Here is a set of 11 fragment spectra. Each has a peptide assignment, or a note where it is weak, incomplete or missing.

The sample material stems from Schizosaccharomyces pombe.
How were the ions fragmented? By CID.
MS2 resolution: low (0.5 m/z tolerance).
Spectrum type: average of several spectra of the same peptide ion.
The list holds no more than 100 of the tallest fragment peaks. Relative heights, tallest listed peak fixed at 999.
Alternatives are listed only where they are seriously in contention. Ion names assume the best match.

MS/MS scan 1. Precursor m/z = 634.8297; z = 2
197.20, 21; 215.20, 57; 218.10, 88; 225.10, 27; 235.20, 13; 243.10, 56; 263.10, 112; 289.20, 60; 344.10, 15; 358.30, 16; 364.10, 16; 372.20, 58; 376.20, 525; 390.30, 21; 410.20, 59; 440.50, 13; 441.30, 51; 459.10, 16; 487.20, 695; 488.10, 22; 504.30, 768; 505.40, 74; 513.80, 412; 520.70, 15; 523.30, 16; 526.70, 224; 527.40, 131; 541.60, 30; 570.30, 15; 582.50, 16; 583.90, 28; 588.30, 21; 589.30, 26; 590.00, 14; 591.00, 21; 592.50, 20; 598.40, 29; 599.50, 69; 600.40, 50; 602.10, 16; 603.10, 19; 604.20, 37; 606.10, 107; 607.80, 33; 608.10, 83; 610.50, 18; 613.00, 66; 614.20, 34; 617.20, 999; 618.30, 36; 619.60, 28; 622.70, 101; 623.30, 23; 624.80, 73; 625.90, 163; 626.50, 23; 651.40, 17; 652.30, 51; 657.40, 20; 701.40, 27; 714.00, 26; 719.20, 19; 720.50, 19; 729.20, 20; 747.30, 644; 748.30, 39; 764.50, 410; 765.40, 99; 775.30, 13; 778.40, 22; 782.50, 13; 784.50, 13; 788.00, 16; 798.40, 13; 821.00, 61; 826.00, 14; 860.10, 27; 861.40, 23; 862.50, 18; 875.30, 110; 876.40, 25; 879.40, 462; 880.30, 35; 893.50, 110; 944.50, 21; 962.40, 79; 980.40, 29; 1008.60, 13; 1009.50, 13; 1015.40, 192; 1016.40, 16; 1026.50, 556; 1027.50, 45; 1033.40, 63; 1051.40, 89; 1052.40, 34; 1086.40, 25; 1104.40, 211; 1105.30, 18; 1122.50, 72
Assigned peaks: 215.20 is a(2), 218.10 is y(2), 225.10 is b(2)-18, 243.10 is b(2), 289.20 is y(3), 372.20 is b(3)-18, 376.20 is y(4), 390.30 is b(3), 487.20 is b(4)-18, 488.10 is b(4)-18 M+1, 504.30 is y(5), 505.40 is y(5) M+1, 513.80 is y(9)(2+), 617.20 is y(6), 618.30 is y(6) M+1, 625.90 is precursor-18(2+), 652.30 is b(5), 747.30 is b(6)-18 or y(7)-17, 764.50 is y(7), 765.40 is b(6), 861.40 is y(8)-18, 875.30 is b(7)-18, 879.40 is y(8), 880.30 is y(8) M+1, 893.50 is b(7), 962.40 is b(8)-18, 980.40 is b(8), 1026.50 is y(9), 1027.50 is y(9) M+1, 1033.40 is b(9)-18, 1051.40 is b(9), 1052.40 is b(9) M+1, 1104.40 is b(10)-18, 1105.30 is b(10)-18 M+1, 1122.50 is b(10)
Candidate: EIFDFLQSAAK (high, 99%)
Matched intensity: 75%; Protein: Aconitase-ribosomal protein bL21m fusion protein (aco2, Q9P7D4); Residues: 155-165

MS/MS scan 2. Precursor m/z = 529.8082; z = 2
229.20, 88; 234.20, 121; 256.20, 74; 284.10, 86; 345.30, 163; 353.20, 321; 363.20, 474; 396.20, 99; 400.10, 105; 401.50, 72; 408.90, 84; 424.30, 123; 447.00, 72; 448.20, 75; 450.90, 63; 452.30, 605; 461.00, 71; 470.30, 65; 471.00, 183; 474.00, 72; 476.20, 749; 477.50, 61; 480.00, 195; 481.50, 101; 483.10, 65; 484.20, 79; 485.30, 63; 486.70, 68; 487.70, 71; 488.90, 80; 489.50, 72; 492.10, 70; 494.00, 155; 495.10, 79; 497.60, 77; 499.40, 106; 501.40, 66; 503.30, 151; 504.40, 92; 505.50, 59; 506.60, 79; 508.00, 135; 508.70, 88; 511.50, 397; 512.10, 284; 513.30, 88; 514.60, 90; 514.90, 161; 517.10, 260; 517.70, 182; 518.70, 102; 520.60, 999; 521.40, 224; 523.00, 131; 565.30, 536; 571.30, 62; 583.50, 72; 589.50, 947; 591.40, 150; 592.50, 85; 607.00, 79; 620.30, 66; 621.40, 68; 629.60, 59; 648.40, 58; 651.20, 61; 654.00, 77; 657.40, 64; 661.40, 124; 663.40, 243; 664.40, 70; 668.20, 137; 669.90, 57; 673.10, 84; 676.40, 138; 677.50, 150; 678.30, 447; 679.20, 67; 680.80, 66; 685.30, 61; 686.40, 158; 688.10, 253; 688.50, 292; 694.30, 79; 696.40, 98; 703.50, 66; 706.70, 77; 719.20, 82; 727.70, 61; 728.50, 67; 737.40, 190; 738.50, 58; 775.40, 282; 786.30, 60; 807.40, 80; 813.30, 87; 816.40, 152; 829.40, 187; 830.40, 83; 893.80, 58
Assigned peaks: 234.20 is y(2), 353.20 is b(3)-18, 363.20 is y(3), 408.90 is y(7)(2+), 452.30 is b(4)-18, 470.30 is b(4), 476.20 is y(4), 520.60 is precursor-18(2+), 565.30 is b(5)-18, 571.30 is y(5)-18, 583.50 is b(5), 589.50 is y(5), 688.50 is y(6), 696.40 is b(6), 807.40 is b(7)-18, 816.40 is y(7)
Candidate: ELQVLLESK (high, 99%)
Matched intensity: 37%; Protein: GTPase-activating protein gyp7 (gyp7, Q9UUH7); Residues: 303-311

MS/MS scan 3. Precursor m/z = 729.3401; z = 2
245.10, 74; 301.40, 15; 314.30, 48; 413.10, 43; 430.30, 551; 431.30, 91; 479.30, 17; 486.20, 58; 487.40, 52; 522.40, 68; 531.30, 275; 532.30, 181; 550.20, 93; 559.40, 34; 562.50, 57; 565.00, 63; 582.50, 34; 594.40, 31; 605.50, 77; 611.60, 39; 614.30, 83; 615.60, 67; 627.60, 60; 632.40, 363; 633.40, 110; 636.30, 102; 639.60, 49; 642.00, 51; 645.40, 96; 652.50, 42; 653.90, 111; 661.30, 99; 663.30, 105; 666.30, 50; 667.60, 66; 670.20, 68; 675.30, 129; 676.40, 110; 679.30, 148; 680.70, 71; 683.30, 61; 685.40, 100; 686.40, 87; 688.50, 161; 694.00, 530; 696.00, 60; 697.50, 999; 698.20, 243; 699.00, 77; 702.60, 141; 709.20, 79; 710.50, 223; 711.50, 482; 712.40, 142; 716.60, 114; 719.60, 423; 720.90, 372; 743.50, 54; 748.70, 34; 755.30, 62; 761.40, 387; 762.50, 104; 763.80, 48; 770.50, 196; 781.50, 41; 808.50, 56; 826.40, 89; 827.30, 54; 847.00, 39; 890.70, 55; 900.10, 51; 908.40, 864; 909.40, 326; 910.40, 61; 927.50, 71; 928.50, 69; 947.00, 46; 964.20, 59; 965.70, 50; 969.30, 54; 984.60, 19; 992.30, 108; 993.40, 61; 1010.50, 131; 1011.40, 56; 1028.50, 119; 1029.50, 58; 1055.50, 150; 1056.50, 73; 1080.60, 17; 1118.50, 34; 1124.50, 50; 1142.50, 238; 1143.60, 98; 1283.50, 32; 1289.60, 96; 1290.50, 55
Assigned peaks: 430.30 is y(4), 431.30 is y(4) M+1, 531.30 is y(5), 550.20 is b(5), 614.30 is y(6)-18, 632.40 is y(6), 633.40 is y(6) M+1, 636.30 is y(11)-18(2+), 645.40 is y(11)(2+), 679.30 is b(6)-18, 694.00 is y(12)(2+), 697.50 is b(6), 761.40 is y(7), 762.50 is y(7) M+1, 826.40 is b(7), 827.30 is b(7) M+1, 908.40 is y(8), 909.40 is y(8) M+1, 927.50 is b(8), 1010.50 is b(9)-18, 1011.40 is b(9)-18 M+1, 1028.50 is b(9), 1029.50 is b(9) M+1, 1055.50 is y(9), 1056.50 is y(9) M+1, 1124.50 is y(10)-18, 1142.50 is y(10), 1143.60 is y(10) M+1, 1283.50 is b(12), 1289.60 is y(11), 1290.50 is y(11) M+1
Candidate: APM(+15.99)SFFETTPTGR (high, 99%)
Matched intensity: 52%; Protein: ATP-binding cassette transporter abc2 (abc2, Q10185); Residues: 1003-1015

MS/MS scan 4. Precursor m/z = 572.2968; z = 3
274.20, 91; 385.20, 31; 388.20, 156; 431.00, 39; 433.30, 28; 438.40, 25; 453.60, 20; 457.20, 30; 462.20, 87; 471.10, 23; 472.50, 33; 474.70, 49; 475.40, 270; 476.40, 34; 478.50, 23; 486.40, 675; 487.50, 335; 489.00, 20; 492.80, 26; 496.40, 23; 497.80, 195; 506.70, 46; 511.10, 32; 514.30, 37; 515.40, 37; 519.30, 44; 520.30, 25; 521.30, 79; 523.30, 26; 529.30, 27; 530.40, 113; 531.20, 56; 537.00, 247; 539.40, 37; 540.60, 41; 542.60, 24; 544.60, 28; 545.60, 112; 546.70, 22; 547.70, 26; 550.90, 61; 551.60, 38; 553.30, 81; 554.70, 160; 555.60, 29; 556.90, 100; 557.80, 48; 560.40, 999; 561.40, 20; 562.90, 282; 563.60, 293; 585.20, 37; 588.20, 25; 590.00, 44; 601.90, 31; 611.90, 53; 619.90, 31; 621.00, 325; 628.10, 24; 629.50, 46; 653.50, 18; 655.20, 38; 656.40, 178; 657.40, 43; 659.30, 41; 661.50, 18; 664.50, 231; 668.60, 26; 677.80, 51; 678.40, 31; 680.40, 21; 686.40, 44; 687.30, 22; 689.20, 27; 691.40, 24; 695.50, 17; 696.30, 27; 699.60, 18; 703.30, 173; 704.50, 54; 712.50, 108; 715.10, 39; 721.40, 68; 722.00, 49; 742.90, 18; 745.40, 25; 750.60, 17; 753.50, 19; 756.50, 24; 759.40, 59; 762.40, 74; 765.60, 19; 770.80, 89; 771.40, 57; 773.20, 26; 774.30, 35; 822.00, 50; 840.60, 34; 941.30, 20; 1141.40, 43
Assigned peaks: 274.20 is y(2), 388.20 is y(3), 462.20 is b(8)-18(2+), 475.40 is y(4), 476.40 is y(4) M+1, 497.80 is b(9)-18(2+), 530.40 is y(10)(2+), 621.00 is b(11)(2+), 656.40 is b(5), 657.40 is b(5) M+1, 664.50 is b(12)(2+), 686.40 is y(6)-17, 687.30 is y(6)-17 M+1, 703.30 is y(6), 712.50 is b(13)-18(2+), 721.40 is b(13)(2+), 753.50 is b(6), 770.80 is b(14)(2+)
Candidate: HLELYPSTAEVSNVR (high, 99%)
Matched intensity: 28%; Protein: GYF domain-containing protein mpd2 (mpd2, O36025); Residues: 487-501

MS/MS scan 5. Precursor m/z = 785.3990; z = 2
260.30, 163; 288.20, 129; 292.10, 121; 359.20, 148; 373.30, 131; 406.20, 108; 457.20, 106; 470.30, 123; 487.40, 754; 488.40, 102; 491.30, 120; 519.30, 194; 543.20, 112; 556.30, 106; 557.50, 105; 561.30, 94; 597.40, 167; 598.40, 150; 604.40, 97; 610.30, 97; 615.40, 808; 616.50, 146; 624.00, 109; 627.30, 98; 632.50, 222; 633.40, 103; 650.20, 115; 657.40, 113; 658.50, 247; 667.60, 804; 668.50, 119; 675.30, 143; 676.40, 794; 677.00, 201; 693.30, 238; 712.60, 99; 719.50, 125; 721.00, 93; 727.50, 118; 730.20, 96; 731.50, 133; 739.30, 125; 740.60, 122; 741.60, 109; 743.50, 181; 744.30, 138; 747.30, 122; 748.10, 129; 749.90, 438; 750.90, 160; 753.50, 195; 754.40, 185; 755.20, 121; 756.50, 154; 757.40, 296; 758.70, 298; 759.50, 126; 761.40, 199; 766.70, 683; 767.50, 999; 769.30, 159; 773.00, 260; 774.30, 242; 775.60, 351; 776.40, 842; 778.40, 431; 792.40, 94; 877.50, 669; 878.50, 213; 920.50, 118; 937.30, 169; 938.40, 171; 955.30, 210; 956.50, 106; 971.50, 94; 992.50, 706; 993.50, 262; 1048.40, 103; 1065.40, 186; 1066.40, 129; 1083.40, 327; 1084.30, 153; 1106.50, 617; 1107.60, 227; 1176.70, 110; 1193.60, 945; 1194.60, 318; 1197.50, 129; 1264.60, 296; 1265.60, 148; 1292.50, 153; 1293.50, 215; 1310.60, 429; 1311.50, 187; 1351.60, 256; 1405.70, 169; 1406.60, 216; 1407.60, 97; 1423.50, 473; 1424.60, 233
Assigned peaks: 260.30 is y(2), 359.20 is b(4)-18, 373.30 is y(3), 470.30 is y(4)-17, 487.40 is y(4), 488.40 is y(4) M+1, 597.40 is y(10)(2+) or y(5)-18, 615.40 is y(5), 616.50 is y(5) M+1, 675.30 is b(7)-18, 676.40 is y(12)(2+), 693.30 is b(7), 749.90 is y(13)(2+), 761.40 is y(6)-17, 774.30 is b(8)-18, 776.40 is precursor-18(2+), 778.40 is y(6), 792.40 is b(8), 877.50 is y(7), 878.50 is y(7) M+1, 937.30 is b(9)-18, 955.30 is b(9), 992.50 is y(8), 993.50 is y(8) M+1, 1065.40 is b(10)-18, 1083.40 is b(10), 1084.30 is b(10) M+1, 1106.50 is y(9), 1107.60 is y(9) M+1, 1193.60 is y(10), 1194.60 is y(10) M+1, 1197.50 is b(11), 1264.60 is y(11), 1265.60 is y(11) M+1, 1292.50 is b(12)-18, 1293.50 is b(12)-17, 1310.60 is b(12), 1311.50 is b(12) M+1, 1351.60 is y(12), 1405.70 is b(13)-18, 1406.60 is b(13)-17, 1407.60 is b(13)-17 M+1, 1423.50 is b(13), 1424.60 is b(13) M+1
Candidate: AFSASNDVYQNIIK (high, 99%)
Matched intensity: 58%; Protein: Homoserine dehydrogenase (hom6, O94671); Residues: 125-138

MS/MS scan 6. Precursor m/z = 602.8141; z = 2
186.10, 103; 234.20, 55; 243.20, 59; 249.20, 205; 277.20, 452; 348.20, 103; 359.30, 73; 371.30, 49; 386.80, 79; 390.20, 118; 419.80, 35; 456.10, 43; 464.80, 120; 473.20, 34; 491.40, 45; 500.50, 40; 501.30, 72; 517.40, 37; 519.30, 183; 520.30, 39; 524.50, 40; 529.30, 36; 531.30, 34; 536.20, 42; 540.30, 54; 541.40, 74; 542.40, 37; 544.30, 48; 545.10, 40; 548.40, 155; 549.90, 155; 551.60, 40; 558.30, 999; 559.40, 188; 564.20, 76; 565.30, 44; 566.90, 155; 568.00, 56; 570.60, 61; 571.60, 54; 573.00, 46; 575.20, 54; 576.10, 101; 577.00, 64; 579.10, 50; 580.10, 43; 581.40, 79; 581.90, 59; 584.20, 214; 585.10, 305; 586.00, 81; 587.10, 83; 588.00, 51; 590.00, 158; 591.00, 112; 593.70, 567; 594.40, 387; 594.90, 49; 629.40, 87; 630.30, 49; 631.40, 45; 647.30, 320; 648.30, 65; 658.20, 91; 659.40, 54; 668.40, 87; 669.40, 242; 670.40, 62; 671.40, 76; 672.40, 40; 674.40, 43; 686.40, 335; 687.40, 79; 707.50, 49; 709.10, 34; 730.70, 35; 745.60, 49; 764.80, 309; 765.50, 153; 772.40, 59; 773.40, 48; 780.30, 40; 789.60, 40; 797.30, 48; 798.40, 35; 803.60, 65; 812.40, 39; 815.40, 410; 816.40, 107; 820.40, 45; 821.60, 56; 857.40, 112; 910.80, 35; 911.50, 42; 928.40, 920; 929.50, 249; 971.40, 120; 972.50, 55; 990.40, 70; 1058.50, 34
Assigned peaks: 234.20 is y(2), 249.20 is a(2), 277.20 is b(2), 348.20 is y(3), 390.20 is b(3), 464.80 is y(8)(2+), 501.30 is b(4)-18, 519.30 is b(4), 520.30 is b(4) M+1, 540.30 is y(5)-18, 558.30 is y(5), 559.40 is y(5) M+1, 593.70 is precursor-18(2+), 647.30 is b(5), 648.30 is b(5) M+1, 668.40 is y(6)-18, 669.40 is y(6)-17, 670.40 is y(6)-17 M+1, 686.40 is y(6), 687.40 is y(6) M+1, 815.40 is y(7), 816.40 is y(7) M+1, 857.40 is b(7), 911.50 is y(8)-17, 928.40 is y(8), 929.50 is y(8) M+1, 971.40 is b(8), 972.50 is b(8) M+1, 1058.50 is b(9)
Candidate: FELEQPLNSK (high, 99%)
Matched intensity: 54%; Protein: Pre-mRNA-processing factor 39 (prp39, O74970); Residues: 472-481

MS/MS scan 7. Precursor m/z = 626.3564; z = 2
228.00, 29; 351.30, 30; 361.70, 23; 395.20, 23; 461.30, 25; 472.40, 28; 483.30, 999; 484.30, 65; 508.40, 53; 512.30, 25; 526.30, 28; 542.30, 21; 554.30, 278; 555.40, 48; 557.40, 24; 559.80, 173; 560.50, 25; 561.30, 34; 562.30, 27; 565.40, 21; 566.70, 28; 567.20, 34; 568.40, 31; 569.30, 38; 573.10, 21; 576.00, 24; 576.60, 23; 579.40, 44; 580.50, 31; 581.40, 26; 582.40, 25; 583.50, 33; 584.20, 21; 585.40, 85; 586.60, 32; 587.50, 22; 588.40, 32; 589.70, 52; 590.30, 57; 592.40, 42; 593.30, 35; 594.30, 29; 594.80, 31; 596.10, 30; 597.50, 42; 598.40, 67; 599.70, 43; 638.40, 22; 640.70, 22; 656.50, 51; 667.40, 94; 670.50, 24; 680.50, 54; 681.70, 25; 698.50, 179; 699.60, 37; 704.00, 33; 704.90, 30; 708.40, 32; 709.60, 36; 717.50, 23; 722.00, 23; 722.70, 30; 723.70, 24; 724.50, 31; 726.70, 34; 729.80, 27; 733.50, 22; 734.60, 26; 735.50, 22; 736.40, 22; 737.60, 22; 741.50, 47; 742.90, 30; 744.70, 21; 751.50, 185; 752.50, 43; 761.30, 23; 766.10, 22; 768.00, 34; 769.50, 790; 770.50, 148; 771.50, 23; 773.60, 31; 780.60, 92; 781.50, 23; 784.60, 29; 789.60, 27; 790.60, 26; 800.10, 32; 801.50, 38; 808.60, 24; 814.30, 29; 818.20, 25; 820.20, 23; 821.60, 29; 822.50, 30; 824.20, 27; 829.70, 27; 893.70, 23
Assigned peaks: 483.30 is y(4), 484.30 is y(4) M+1, 554.30 is y(5), 555.40 is y(5) M+1, 585.40 is b(6), 586.60 is b(6) M+1, 667.40 is y(6), 698.50 is b(7), 699.60 is b(7) M+1, 751.50 is b(8)-18, 752.50 is b(8)-18 M+1, 769.50 is b(8), 770.50 is b(8) M+1, 780.60 is y(7), 781.50 is y(7) M+1, 893.70 is y(8)
Candidate: GDSVILIAPPRN (high, 99%)
Matched intensity: 54%; Protein: LSM complex subunit lsm3 (lsm3, Q9Y7M4); Residues: 82-93

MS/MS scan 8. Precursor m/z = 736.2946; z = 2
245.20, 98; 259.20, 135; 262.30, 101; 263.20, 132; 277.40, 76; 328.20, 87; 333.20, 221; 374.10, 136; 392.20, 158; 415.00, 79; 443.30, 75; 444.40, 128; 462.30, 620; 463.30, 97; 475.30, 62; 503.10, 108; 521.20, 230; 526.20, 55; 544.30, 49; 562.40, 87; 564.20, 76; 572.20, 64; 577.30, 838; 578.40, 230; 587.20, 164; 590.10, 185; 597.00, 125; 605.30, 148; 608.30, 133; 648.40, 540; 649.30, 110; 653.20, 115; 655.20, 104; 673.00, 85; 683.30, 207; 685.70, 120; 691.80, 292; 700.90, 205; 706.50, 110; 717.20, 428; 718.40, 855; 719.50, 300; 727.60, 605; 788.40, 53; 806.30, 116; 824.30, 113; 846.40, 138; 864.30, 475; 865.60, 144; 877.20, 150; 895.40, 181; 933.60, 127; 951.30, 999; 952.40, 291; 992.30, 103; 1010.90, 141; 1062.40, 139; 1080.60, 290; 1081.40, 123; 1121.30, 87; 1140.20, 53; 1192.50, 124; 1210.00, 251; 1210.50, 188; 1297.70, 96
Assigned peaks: 245.20 is y(2)-17 or b(2)-18, 262.30 is y(2), 263.20 is b(2), 333.20 is y(3), 374.10 is b(3)-18, 392.20 is b(3), 462.30 is y(4), 463.30 is y(4) M+1, 521.20 is b(4), 577.30 is y(5), 578.40 is y(5) M+1, 605.30 is y(11)(2+), 608.30 is b(5), 648.40 is y(6), 649.30 is y(6) M+1, 727.60 is precursor-18(2+), 806.30 is b(7)-18, 824.30 is b(7), 846.40 is y(8)-18, 864.30 is y(8), 895.40 is b(8), 951.30 is y(9), 952.40 is y(9) M+1, 992.30 is b(9)-18, 1080.60 is y(10), 1081.40 is y(10) M+1, 1192.50 is b(11)-18 or y(11)-17, 1210.50 is b(11)
Candidate: FDEESESADEASR (high, 99%)
Matched intensity: 57%; Protein: Probable cation-transporting ATPase C1672.11c (SPCC1672.11c, O74431); Residues: 904-916

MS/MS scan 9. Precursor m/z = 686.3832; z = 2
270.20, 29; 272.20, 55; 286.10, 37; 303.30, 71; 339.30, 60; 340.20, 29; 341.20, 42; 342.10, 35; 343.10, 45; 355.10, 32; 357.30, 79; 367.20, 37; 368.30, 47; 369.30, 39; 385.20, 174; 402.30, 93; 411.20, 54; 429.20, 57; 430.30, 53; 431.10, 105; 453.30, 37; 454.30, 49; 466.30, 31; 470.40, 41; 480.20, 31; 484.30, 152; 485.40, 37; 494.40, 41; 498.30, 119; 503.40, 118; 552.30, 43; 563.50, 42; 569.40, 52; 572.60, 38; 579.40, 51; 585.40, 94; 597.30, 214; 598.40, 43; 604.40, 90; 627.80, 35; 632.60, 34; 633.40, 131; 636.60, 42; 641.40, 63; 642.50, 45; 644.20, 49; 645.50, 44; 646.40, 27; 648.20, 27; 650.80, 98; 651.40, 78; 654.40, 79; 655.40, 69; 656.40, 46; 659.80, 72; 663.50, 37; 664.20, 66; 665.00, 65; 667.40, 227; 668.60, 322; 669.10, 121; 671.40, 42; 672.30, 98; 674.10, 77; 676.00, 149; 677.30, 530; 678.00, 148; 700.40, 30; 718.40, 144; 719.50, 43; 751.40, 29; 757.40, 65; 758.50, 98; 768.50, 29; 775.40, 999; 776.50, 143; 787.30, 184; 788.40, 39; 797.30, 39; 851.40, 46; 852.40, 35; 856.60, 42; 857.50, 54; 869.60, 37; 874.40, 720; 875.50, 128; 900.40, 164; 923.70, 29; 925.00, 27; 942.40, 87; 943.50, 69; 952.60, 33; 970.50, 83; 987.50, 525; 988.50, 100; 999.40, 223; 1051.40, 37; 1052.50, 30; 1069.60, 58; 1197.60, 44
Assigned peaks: 303.30 is y(2), 357.30 is a(4), 367.20 is b(4)-18, 385.20 is b(4), 402.30 is y(3), 480.20 is b(5)-18, 498.30 is b(5), 503.40 is y(4), 569.40 is a(6), 579.40 is b(6)-18, 597.30 is b(6), 598.40 is b(6) M+1, 604.40 is y(5), 654.40 is b(7), 677.30 is precursor-18(2+), 700.40 is y(6)-18, 718.40 is y(6), 719.50 is y(6) M+1, 751.40 is b(8)-17, 757.40 is y(7)-18, 768.50 is b(8), 775.40 is y(7), 776.50 is y(7) M+1, 851.40 is b(9)-18, 869.60 is b(9), 874.40 is y(8), 875.50 is y(8) M+1, 952.60 is b(10)-18, 970.50 is b(10), 987.50 is y(9), 988.50 is y(9) M+1, 1197.60 is b(12)
Candidate: IDGVIVGNTTVQR (high, 99%)
Matched intensity: 51%; Protein: Dihydroorotate dehydrogenase (quinone), mitochondrial (ura3, P32747); Residues: 328-340

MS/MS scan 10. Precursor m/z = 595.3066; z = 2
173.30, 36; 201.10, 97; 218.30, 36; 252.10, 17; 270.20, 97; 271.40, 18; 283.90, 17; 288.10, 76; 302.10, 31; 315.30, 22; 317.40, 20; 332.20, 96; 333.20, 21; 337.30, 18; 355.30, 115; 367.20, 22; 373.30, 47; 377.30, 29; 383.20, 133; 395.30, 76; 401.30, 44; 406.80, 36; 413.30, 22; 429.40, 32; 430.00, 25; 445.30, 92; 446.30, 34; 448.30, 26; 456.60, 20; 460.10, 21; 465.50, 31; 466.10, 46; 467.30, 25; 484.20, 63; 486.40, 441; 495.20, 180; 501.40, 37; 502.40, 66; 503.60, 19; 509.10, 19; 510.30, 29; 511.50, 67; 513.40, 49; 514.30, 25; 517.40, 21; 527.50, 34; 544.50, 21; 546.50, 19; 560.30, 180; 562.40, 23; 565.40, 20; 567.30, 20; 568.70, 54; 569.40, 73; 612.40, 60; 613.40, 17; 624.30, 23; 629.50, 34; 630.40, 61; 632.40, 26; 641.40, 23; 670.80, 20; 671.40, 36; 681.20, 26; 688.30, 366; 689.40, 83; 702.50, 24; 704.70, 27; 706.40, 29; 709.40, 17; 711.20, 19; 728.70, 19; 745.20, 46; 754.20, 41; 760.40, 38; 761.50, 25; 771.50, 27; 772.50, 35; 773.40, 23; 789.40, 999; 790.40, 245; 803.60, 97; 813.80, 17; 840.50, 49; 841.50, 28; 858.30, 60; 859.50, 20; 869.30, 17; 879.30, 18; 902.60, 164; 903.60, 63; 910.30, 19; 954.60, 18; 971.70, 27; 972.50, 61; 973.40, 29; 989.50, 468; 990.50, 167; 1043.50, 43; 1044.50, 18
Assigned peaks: 201.10 is b(2), 218.30 is y(2), 270.20 is b(3)-18, 288.10 is b(3), 332.20 is y(3), 373.30 is a(4), 383.20 is b(4)-18, 401.30 is b(4), 445.30 is y(4), 446.30 is y(4) M+1, 484.20 is b(5)-18, 486.40 is y(9)-18(2+), 495.20 is y(9)(2+), 502.40 is b(5), 560.30 is y(5), 612.40 is b(6)-18, 613.40 is b(6)-18 M+1, 630.40 is b(6), 688.30 is y(6), 689.40 is y(6) M+1, 771.50 is y(7)-18, 789.40 is y(7), 790.40 is y(7) M+1, 840.50 is b(8)-18, 902.60 is y(8), 903.60 is y(8) M+1, 989.50 is y(9), 990.50 is y(9) M+1, 1043.50 is b(10), 1044.50 is b(10) M+1
Candidate: AESITQDLNAK (high, 99%)
Matched intensity: 67%; Protein: Protein lsd90 (lsd90, A9ZLL8); Residues: 524-534

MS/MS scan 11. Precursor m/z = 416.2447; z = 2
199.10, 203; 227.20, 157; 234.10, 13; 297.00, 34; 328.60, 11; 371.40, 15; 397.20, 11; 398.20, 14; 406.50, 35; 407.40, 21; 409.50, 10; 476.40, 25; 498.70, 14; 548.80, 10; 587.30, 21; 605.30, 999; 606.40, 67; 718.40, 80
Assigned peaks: 199.10 is a(2), 227.20 is b(2), 234.10 is y(2), 476.40 is y(4), 587.30 is y(5)-18, 605.30 is y(5), 606.40 is y(5) M+1, 718.40 is y(6)
Candidate: LLEEISK (low, 60%); or IIEELSK (low, 40%)